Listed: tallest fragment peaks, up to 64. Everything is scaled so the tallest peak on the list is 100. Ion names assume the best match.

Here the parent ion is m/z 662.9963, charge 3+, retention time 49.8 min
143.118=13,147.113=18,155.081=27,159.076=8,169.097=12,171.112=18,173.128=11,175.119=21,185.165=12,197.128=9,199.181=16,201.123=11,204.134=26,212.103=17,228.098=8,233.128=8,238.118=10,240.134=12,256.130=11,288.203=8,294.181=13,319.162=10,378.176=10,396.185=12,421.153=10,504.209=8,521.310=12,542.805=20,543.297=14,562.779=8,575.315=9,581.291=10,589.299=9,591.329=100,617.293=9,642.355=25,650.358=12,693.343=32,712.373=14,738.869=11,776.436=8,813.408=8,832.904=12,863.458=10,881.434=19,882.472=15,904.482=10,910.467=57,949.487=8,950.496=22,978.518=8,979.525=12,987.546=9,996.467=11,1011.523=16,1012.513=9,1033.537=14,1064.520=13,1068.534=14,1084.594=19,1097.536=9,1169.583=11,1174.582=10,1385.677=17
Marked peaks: y1 +R at 175.119 | y2 +I at 288.203 | y5 +TEG at 575.315 | y6 +H at 712.373 | y8 +AV at 882.472 | y9 +E at 1011.523 | y10 +Y at 1174.582 | y12 +PN at 1385.677 | y12^2 at 693.343 | b2 +VA at 171.112 | a2 at 143.118
Putative peptide: VATGC[Carbamidomethyl]LPNYEAVHTEGIR 0.99
PTMs: carbamidomethylation on C5 | Elemental formula: C85H135N25O28S | Share of listed intensity explained: 18% | Bonds covered: 9 of 17 | Protein match: Homoserine dehydrogenase (PANT1444_LOCUS21797, A0A7S0I664)

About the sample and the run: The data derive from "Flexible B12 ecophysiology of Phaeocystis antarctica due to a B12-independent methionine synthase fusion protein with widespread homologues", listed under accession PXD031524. This sample is of Phaeocystis antarctica origin. The study examines how the Antarctic haptophyte Phaeocystis antarctica responds to a matrix of iron and vitamin B12 conditions, testing whether it requires B12. Cultures were analysed by label-free shotgun proteomics with proteogenomics, which detected a B12-independent methionine synthase fusion protein (MetE-fusion). The protease here was trypsin. Instrument for these spectra: Q Exactive.